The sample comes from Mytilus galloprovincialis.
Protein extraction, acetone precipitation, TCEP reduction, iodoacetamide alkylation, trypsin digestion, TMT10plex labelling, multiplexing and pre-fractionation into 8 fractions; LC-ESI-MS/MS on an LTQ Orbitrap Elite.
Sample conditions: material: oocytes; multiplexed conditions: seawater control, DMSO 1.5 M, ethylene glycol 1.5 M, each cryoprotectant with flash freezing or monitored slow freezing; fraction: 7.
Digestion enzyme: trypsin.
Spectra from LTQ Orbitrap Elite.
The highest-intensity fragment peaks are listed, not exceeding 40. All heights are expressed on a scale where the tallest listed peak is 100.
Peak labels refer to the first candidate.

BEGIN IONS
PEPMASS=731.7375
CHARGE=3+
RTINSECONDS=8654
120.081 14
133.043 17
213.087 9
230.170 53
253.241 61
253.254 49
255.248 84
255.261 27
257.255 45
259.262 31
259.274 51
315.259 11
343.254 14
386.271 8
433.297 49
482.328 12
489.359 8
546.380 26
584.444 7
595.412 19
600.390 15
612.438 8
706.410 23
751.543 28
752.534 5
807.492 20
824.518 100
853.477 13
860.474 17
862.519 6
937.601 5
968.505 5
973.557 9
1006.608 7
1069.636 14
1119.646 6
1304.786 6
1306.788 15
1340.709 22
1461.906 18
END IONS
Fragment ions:
- 433.297: y2 +GK(+229.16)
- 546.380: y3 +L
- 706.410: y4 +C(+57.02)
- 853.477: y5 +F
- 968.505: y6 +D
- 386.271: b1 +(+229.16)-R
- 612.438: b3 +LL
- 824.518: b5 +PD
- 937.601: b6 +I
- 1340.709: b9 +C(+57.02)QD
- 482.328: b2-NH3
- 595.412: b3-NH3
- 807.492: b5-NH3
- 584.444: a3
- 120.081: imm. F
- 133.043: imm. C(cam)
- 230.170: intact tag
Call: (+229.16)-RLLPDIC(+57.02)QDFC(+57.02)LGK(+229.16)
Match confidence: 0.99
Close rivals: none
PTMs: a TMT 6/10/11-plex tag on the N-terminus, carbamidomethylation on C7, carbamidomethylation on C11 and a TMT 6/10/11-plex tag on K14; Molecular formula: C91[13C]8H163N23[15N]2O26S2; Monoisotopic mass: 2192.1852 Da; Explained intensity: 43%; Bonds covered: 9 of 13